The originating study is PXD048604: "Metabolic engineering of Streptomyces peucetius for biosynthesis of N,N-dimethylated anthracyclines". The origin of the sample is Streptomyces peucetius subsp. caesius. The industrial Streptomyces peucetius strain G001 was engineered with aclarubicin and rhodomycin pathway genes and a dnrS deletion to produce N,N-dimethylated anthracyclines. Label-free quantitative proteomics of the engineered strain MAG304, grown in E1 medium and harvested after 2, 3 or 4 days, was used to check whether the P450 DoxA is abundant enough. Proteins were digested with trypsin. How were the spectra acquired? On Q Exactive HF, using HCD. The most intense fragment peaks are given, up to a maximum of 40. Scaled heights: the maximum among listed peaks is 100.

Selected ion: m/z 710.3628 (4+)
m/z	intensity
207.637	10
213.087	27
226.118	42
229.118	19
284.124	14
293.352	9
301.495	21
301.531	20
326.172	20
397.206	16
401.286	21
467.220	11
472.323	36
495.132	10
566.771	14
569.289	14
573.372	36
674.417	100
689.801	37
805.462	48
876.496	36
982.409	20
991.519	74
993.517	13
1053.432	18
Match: ATAPDLAEAAGHAAQMDLLDAMTTALLR
Probability: 0.90
Chemical formula: C120H200N34O41S2
Monoisotopic mass: 2837.4052 Da
Precursor error: +6.0 ppm
Share of listed intensity explained: 73%
Backbone bonds with an ion: 8 of 27
Explained peaks:
207.637	10	?
213.087	27	internal-PD
226.118	42	b3-H2O
229.118	19	internal-DL
284.124	14	internal-APD
293.352	9	?
301.495	21	?
301.531	20	?
326.172	20	internal-PDL
397.206	16	internal-APDL
401.286	21	y3
467.220	11	?
472.323	36	y4
495.132	10	?
566.771	14	?
569.289	14	b6
573.372	36	y5
674.417	100	y6
689.801	37	?
805.462	48	y7
876.496	36	y8
982.409	20	?
991.519	74	y9
993.517	13	?
1053.432	18	?